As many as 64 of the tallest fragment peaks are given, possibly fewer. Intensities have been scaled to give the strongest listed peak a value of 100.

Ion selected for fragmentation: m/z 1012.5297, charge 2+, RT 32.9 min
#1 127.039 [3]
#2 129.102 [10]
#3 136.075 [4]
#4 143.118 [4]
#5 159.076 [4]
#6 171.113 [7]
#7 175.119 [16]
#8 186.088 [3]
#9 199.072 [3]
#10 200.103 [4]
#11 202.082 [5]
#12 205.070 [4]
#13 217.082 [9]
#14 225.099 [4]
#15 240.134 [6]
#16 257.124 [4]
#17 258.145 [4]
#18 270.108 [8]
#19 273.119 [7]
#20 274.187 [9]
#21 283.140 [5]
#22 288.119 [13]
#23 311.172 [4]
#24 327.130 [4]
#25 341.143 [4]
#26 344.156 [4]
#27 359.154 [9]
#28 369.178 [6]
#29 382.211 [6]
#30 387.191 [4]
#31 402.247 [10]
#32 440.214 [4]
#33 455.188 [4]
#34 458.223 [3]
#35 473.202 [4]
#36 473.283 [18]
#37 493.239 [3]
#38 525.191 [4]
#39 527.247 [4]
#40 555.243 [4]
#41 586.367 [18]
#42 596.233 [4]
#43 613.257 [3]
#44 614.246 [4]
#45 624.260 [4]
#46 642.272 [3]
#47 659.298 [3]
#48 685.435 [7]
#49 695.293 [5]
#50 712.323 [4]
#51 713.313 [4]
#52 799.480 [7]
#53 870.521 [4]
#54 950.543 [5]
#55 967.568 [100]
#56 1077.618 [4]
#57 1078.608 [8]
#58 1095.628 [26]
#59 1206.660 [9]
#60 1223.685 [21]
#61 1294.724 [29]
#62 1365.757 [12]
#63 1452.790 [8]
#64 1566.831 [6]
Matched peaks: {"y9": 967.568, "y12": 1294.724, "y10": 1095.628, "y11": 1223.685, "y4": 473.283, "y5": 586.367, "y1": 175.119, "int ASE": 288.119, "y13": 1365.757, "y3": 402.247, "int SE": 217.082, "int ASEA": 359.154, "y11-17": 1206.660, "y2": 274.187, "y14": 1452.790, "int ASE-18": 270.108, "y10-17": 1078.608, "b2": 171.113, "int ANS": 273.119, "y6": 685.435, "y7": 799.480, "y15": 1566.831, "b3-18": 240.134, "int PANV": 382.211, "b4-18": 369.178, "int PAN": 283.140, "y9-17": 950.543, "int NS": 202.082, "b5-18": 440.214, "b3": 258.145, "b4": 387.191, "a2": 143.118, "int AS": 159.076, "int AQ": 200.103, "int ANSA": 344.156, "b8-17": 713.313, "b8-18": 712.323, "int QQ": 257.124, "b6-17": 555.243, "y8": 870.521, "int AN": 186.088, "b7": 659.298, "b5": 458.223, "b7-17": 642.272, "int SE-18": 199.072}
Ranked matches:
#1 VASEANSAAQQPANVLAQVR (almost certain)
Mods: none | Molecular formula: C84H142N28O30 | Theoretical neutral mass: 2023.0447 Da | Precursor mass error: +0.1 ppm | Matched intensity: 85% | Bonds covered: 18 of 19 | Protein: Mitochondrial F1F0-ATP synthase g subunit (AA0117_g3110, A0A177D7F3) | Residues the ladder does not order: V1-A2

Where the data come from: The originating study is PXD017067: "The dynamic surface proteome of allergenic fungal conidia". The sample: organism: Alternaria alternata; material: resting conidia. Proteins were cut into peptides with trypsin. The instrument was Q Exactive.